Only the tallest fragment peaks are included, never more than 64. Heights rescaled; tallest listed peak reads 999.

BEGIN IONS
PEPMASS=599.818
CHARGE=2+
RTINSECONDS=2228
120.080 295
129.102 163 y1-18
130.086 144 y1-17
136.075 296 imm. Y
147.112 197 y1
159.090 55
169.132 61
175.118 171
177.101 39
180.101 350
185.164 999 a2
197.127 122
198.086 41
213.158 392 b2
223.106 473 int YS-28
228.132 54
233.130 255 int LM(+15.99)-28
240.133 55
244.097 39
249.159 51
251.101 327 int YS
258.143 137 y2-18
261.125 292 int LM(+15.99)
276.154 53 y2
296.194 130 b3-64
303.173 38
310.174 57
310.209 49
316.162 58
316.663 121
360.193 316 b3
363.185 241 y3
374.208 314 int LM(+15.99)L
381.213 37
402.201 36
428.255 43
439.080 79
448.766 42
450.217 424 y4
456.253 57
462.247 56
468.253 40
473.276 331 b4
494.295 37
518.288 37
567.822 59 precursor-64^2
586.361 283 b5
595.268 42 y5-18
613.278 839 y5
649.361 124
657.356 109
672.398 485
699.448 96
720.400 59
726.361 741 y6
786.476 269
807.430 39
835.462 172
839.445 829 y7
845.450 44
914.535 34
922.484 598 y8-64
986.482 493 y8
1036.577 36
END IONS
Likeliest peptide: VLM(+15.99)LLYSSEK
Match confidence: 0.99
Modifications: oxidation on M3
Chemical formula: C54H91N11O17S
Intensity explained: 72%
Bonds covered: 8 of 9
Protein match: Prostate tumor-overexpressed gene 1 protein (PTOV1, Q86YD1)
Protein's organism: Homo sapiens
Neutral mass: 1197.621 Da

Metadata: Sample origin: Homo sapiens. The enzyme used for digestion was trypsin. Fragmentation = HCD.